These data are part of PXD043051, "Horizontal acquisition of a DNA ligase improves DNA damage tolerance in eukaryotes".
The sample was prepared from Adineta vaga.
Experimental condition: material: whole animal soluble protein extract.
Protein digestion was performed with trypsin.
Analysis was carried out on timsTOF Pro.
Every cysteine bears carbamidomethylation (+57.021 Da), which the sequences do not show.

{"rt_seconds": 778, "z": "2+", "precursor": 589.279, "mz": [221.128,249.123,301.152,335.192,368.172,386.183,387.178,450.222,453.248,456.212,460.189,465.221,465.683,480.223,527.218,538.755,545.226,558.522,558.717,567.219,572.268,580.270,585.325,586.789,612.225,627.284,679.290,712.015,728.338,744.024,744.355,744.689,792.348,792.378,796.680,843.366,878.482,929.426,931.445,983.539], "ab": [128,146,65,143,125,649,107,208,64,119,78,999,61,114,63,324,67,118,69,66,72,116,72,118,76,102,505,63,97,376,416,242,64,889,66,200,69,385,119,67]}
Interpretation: TFHINDDSTK (99%)
PTMs: none
Theoretical neutral mass: 1176.5411 Da
Bonds covered: 6 of 9
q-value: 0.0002
Measured neutral mass: 1176.543 Da
Residues whose order the peaks leave open: N5-D6, S8-K10
Matched peaks:
221.128: a2
249.123: b2
335.192: y3
368.172: b3-H2O
386.183: b3
450.222: y4
456.212: y8-H2O²⁺
465.221: y8²⁺
480.223: internal HIND
538.755: y9²⁺
580.270: p-H2O²⁺
679.290: y6
728.338: b6
792.378: y7
843.366: b7
929.426: y8